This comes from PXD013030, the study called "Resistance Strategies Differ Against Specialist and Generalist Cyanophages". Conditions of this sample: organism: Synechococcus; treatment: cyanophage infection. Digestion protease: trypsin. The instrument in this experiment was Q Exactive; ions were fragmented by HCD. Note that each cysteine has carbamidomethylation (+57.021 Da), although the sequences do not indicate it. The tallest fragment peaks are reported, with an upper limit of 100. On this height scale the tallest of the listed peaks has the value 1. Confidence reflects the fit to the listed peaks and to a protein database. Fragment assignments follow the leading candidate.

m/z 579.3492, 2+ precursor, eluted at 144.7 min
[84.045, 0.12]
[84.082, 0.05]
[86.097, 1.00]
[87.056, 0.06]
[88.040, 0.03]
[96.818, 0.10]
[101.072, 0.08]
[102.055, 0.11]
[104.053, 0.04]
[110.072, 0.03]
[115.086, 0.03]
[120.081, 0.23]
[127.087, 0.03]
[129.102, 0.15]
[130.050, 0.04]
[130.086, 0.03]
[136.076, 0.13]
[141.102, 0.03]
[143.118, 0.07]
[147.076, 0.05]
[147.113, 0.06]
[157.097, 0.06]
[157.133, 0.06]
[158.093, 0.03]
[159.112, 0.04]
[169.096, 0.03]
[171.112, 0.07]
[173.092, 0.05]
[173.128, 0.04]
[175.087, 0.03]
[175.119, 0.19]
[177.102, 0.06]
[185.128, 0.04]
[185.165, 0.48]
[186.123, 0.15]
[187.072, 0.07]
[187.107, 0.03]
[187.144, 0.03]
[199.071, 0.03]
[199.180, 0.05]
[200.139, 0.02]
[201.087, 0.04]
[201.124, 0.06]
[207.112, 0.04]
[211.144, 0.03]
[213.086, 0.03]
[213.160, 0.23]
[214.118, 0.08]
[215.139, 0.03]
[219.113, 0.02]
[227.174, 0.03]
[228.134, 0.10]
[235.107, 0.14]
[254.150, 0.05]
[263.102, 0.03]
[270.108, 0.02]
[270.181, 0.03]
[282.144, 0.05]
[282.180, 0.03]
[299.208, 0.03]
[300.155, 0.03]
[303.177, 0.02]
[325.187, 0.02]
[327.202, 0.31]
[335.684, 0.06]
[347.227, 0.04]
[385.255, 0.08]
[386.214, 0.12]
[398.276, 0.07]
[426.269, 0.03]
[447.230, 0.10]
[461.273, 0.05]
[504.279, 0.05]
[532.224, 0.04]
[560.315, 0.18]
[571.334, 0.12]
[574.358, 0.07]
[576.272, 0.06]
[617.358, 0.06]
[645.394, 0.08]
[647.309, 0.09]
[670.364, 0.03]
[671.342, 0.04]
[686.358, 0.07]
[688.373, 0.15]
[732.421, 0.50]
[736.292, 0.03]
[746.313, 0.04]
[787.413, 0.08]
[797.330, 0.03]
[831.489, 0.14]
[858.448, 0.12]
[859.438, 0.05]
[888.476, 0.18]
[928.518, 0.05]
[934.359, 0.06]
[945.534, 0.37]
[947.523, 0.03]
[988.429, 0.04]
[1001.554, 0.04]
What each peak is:
147.113  y1 +K
347.227  y3 +SL
461.273  y4 +N
574.358  y5 +L
645.394  y6 +A
732.421  y7 +S
831.489  y8 +V
945.534  y9 +N
213.160  b2 +VL
327.202  b3 +N
426.269  b4 +V
129.102  y1-H2O
130.086  y1-NH3
928.518  y9-NH3
185.165  a2
299.208  a3
398.276  a4
84.082  imm. K-NH3
86.097  imm. L/I
87.056  imm. N
Match: VLNVSALNSLK (0.99)
PTMs: none
Elemental formula: C51H92N14O16
Calculated monoisotopic mass: 1156.6816 Da
Mass error: +2.0 ppm
Explained intensity: 43%
Backbone bonds with an ion: 8 of 10
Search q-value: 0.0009
Observed mass: 1156.684 Da
Specificity: one end was not made by the enzyme
Order not shown by the fragments: V1-L2, S9-L10